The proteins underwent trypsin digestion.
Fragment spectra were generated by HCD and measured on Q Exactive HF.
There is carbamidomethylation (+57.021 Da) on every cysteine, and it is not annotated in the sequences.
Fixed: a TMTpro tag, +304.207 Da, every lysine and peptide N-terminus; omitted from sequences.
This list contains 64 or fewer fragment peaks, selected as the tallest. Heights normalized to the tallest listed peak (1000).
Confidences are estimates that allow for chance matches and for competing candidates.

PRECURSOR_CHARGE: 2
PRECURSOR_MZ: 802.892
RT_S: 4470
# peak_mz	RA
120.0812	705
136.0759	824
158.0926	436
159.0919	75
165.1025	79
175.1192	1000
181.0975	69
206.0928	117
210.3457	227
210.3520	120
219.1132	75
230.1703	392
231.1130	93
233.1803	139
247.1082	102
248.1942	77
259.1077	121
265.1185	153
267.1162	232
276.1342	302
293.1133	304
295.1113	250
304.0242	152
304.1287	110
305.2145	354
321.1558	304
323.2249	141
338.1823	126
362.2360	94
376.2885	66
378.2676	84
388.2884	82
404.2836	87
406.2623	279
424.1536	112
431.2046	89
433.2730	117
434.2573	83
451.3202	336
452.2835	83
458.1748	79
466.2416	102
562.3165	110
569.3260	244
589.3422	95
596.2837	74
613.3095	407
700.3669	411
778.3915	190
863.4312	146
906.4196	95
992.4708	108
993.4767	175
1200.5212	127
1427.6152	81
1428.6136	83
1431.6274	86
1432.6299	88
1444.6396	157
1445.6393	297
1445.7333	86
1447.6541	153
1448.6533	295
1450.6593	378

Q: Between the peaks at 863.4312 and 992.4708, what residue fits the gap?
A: It works out to 129.0396, which fits glutamate (E) (residue mass 129.0426).

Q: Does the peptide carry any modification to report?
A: No modification to report.

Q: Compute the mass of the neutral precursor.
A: 1603.769 Da. Working: subtract the proton mass 1.00728 from the m/z, then multiply by 2.

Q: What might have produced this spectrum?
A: TYMYEFQYR, probability 0.99

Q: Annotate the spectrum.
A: y1 = 175.1192, imm Y = 136.0759, imm F = 120.0812, y1-17 = 158.0926, b3 = 700.3669, y4 = 613.3095, cleaved tag = 305.2145, y2-17 = 321.1558, internal YE = 293.1133, internal FQ = 276.1342, b1 = 406.2623, internal YM = 295.1113, b2 = 569.3260, internal YM-28 = 267.1162, internal YE-28 = 265.1185, b4 = 863.4312, y2 = 338.1823, internal MYE = 424.1536, b5 = 992.4708, y3 = 466.2416, a1 = 378.2676, internal YMY = 458.1748, y4-17 = 596.2837

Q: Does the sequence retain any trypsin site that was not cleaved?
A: None.